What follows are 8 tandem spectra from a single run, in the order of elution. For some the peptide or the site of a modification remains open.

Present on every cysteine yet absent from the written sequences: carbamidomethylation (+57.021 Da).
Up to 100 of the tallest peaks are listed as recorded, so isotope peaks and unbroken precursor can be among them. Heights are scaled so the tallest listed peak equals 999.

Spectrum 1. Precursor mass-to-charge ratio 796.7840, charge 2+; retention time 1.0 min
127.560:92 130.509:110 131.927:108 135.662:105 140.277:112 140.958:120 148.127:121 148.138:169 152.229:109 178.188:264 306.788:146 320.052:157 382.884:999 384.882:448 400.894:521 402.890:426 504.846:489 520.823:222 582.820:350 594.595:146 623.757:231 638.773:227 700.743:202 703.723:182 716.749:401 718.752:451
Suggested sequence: no confident match

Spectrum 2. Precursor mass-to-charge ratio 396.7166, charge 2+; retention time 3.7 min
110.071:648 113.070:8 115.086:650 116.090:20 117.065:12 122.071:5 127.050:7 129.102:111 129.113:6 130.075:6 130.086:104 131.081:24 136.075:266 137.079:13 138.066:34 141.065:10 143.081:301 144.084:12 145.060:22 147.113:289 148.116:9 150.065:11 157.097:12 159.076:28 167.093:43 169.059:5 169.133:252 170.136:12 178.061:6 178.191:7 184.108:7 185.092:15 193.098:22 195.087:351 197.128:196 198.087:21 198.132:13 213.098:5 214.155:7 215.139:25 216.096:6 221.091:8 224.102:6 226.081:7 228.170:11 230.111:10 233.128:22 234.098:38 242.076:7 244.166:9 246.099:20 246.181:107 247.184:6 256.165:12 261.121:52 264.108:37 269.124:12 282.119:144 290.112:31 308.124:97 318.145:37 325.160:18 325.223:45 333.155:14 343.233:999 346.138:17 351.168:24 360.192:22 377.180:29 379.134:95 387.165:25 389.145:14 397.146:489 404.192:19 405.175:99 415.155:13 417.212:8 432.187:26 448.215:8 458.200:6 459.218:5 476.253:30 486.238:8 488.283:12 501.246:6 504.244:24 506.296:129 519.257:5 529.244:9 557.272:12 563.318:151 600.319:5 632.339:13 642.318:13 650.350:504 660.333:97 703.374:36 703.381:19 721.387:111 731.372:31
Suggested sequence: AASGYPVK
Certainty: firm
Peak annotations: 115.086 [a(2)]; 116.090 [a(2) iso1]; 117.065 [int SG-CO]; 127.050 [int SG-H2O]; 129.102 [y(1)-H2O]; 130.086 [y(1)-NH3]; 131.081 [int AS-CO]; 136.075 [imm. Y]; 137.079 [imm. Y iso1]; 141.065 [int AS-H2O]; 143.081 [b(2)]; 144.084 [b(2) iso1]; 145.060 [int SG]; 147.113 [y(1)]; 148.116 [y(1) iso1]; 159.076 [int AS]; 169.133 [int PV-CO]; 170.136 [int PV-CO iso1]; 193.098 [int GY-CO]; 197.128 [int PV]; 198.087 [int ASG-H2O]; 198.132 [int PV iso1]; 216.096 [int ASG]; 221.091 [int GY]; 228.170 [y(2)-H2O]; 230.111 [b(3)]; 233.128 [int YP-CO]; 246.181 [y(2)]; 247.184 [y(2) iso1]; 261.121 [int YP]; 269.124 [b(4)-H2O]; 290.112 [int SGY-H2O]; 308.124 [int SGY]; 318.145 [int GYP]; 325.223 [y(3)-H2O]; 343.233 [y(3)]; 360.192 [int YPV]; 405.175 [int SGYP]; 417.212 [int GYPV]; 432.187 [b(5)-H2O]; 488.283 [y(4)-H2O]; 506.296 [y(4)]; 529.244 [b(6)-H2O]; 563.318 [y(5)]; 632.339 [y(6)-H2O]; 650.350 [y(6)]; 703.374 [y(7)-H2O]; 721.387 [y(7)]

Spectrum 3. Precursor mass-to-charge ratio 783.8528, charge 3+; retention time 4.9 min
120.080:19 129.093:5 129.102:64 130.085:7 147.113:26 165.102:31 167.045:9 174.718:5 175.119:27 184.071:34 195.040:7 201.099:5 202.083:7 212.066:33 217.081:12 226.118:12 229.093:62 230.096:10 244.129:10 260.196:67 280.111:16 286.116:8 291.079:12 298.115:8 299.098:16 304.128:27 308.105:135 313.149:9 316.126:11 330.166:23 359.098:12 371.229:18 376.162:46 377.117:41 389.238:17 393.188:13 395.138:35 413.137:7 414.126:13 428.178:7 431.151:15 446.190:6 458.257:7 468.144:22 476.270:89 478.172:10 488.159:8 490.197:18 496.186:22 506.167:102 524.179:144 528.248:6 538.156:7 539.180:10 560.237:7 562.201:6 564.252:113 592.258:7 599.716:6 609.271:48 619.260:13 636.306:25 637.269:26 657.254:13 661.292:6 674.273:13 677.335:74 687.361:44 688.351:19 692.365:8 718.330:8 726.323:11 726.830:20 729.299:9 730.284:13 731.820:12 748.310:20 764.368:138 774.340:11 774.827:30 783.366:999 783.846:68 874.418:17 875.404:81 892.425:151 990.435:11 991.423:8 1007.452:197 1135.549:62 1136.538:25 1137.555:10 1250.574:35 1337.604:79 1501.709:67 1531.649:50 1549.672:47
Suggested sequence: no peptide assigned

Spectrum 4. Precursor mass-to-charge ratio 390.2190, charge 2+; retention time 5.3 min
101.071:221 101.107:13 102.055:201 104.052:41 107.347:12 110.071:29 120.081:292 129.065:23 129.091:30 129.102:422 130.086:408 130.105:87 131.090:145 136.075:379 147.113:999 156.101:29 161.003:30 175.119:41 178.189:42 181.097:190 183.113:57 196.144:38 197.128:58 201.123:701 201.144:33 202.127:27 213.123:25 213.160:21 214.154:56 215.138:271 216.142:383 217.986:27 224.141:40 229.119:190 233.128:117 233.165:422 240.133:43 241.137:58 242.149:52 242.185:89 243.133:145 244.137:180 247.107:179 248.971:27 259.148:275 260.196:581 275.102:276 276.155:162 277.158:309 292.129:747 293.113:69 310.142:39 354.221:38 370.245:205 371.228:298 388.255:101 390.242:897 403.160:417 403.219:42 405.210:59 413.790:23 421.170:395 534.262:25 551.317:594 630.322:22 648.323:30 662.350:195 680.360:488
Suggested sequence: unassigned

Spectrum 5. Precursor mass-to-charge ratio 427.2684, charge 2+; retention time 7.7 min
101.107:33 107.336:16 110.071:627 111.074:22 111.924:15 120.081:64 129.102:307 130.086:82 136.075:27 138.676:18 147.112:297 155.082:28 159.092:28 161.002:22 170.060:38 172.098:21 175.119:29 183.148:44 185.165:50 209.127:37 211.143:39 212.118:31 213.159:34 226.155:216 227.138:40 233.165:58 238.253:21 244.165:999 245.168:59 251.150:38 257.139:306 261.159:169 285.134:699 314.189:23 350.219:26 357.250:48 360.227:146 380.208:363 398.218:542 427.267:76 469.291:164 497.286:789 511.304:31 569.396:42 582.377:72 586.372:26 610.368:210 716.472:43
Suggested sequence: HLVFIPK
Certainty: firm
Peak annotations: 101.107 [imm. K]; 110.071 [imm. H]; 111.074 [imm. H iso1]; 120.081 [imm. F]; 129.102 [y(1)-H2O]; 130.086 [y(1)-NH3]; 147.112 [y(1)]; 183.148 [int IP-CO]; 185.165 [int LV-CO]; 211.143 [int IP]; 213.159 [int LV]; 226.155 [y(2)-H2O]; 227.138 [y(2)-NH3]; 233.165 [int FI-CO]; 244.165 [y(2)]; 245.168 [y(2) iso1]; 251.150 [b(2)]; 261.159 [int FI]; 350.219 [b(3)]; 357.250 [y(3)]; 360.227 [int LVF]; 427.267 [parent^2+]; 469.291 [a(4)]; 497.286 [b(4)]; 582.377 [a(5)]; 610.368 [b(5)]; 716.472 [y(6)]

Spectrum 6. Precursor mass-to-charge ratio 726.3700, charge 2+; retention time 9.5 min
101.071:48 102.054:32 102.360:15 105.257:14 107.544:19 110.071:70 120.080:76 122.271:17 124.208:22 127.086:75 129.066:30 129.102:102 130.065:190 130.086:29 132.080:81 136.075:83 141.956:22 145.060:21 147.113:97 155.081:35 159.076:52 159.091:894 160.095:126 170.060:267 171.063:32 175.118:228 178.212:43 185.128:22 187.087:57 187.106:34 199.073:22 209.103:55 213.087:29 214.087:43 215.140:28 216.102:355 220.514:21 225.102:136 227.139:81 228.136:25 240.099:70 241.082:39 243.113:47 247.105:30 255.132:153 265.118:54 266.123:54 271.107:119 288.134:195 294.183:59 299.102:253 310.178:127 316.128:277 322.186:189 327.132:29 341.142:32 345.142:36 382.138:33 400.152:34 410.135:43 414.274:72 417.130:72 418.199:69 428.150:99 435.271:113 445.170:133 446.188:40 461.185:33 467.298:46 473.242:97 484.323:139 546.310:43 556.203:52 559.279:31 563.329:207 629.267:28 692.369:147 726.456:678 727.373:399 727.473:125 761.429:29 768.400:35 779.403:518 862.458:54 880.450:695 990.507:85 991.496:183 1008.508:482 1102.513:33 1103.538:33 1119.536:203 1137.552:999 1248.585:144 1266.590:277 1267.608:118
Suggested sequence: no peptide assigned

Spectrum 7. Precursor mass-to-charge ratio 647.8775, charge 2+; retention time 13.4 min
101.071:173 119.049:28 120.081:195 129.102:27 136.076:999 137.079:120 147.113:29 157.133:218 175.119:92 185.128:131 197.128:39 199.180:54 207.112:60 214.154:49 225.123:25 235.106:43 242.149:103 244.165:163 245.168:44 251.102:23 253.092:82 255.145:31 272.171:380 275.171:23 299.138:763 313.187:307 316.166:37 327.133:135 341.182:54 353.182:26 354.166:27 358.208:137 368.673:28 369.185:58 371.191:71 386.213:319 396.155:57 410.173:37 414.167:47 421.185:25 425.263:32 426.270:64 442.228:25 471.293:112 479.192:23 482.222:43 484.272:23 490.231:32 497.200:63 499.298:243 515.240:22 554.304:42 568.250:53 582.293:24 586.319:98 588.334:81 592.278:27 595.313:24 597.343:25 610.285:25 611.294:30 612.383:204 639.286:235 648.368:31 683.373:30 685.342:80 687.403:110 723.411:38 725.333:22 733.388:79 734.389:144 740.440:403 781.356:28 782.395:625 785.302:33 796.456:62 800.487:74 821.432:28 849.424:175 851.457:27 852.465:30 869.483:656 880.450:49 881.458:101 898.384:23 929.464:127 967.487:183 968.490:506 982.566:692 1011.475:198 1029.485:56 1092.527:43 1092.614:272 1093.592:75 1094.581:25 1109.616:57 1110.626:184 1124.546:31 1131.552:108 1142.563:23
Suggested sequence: unassigned

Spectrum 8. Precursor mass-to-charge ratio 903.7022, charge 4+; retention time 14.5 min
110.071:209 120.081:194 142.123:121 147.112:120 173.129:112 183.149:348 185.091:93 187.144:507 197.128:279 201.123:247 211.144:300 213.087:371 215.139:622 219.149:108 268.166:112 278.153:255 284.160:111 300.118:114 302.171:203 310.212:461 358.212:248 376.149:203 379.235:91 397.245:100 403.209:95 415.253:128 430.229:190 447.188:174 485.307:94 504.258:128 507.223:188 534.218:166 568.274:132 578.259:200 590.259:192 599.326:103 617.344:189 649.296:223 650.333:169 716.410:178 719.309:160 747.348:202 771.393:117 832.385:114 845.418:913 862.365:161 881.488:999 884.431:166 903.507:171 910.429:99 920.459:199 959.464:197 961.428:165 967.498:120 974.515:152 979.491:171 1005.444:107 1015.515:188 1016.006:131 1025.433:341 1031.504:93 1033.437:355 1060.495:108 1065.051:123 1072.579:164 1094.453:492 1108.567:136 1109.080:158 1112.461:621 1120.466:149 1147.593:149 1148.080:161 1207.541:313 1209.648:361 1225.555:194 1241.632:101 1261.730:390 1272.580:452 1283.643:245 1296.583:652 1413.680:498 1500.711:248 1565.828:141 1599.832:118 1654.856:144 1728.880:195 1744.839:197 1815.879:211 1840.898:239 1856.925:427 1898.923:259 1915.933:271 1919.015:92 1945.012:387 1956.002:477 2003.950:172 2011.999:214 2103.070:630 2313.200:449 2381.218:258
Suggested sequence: no peptide assigned

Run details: Proteins were cut into peptides with trypsin. Instrument = Orbitrap Fusion Lumos.